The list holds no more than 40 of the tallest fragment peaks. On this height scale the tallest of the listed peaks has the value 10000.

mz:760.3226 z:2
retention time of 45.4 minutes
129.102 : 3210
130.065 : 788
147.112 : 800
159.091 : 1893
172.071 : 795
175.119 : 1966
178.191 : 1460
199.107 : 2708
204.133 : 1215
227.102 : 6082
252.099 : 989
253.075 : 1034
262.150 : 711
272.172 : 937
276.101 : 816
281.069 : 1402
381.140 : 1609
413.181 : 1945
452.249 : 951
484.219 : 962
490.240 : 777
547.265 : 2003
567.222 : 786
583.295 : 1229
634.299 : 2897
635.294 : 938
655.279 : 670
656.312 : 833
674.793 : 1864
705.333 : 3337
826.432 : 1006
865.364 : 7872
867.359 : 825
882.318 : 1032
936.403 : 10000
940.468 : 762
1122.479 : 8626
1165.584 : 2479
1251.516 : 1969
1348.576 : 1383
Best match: GNPEWAC(+57.02)ASGPMSR - high, 99%
Molecular formula: C62H94N20O21S2; Calculated mass: 1518.6344 Da; Mass error: -2.5 ppm; Species: Homo sapiens; Measured neutral mass: 1518.631 Da; Order taken from the database: G1-N2, P11-M12
Matched peaks:
936.403 y_9
1122.479 y_10
865.364 y_8
227.102 PE internal
705.333 y_7
634.299 y_6
199.107 PE-CO internal
547.265 y_5
1251.516 y_11
175.119 y_1
413.181 PEW internal
159.091 Imm-W
674.793 y_12(2+)
381.140 b_4-NH3
1348.576 y_12
252.099 b_3-NH3
484.219 PEWA internal
172.071 b_2
567.222 b_5-NH3
490.240 y_4
262.150 y_2
655.279 b_6

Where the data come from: The biological material was derived from Homo sapiens. Experimental condition: material: retinal pigment epithelium, organelle-enriched fraction; clinical group: early AMD (Minnesota Grading System stage 2). Enzyme: trypsin. Tandem mass spectra were obtained on Orbitrap Fusion Lumos.